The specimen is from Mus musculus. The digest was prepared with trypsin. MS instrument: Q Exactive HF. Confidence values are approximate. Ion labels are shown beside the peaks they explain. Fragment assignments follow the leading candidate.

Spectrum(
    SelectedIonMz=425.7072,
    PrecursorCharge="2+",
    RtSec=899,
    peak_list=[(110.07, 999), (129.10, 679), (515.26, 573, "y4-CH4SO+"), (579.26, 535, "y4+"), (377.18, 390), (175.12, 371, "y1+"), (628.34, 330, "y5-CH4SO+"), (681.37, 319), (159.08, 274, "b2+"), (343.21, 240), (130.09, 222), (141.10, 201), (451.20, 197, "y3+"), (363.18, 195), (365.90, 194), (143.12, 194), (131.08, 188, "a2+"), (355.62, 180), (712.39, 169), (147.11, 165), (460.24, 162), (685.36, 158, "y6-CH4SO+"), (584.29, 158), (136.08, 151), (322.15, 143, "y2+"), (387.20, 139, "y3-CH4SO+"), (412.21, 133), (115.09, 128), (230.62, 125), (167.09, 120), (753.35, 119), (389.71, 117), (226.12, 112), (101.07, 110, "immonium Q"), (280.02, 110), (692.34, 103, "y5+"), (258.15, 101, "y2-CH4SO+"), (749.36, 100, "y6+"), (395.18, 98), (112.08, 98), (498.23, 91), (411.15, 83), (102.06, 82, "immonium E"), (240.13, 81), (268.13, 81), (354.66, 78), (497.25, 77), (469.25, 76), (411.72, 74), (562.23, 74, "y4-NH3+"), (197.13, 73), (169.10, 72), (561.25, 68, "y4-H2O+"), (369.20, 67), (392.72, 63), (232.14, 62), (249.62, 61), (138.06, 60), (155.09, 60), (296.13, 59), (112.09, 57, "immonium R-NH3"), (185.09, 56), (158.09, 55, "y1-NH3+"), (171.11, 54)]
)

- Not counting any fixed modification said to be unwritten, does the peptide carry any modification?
  Yes (oxidation on M6).

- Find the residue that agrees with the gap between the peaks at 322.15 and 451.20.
  The interval measures 129.05 and matches glutamate (E), residue mass 129.04.

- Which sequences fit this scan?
  TGIQEM[Oxidation]R (firm)

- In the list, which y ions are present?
  y1, y2, y3, y4, y5 and y6.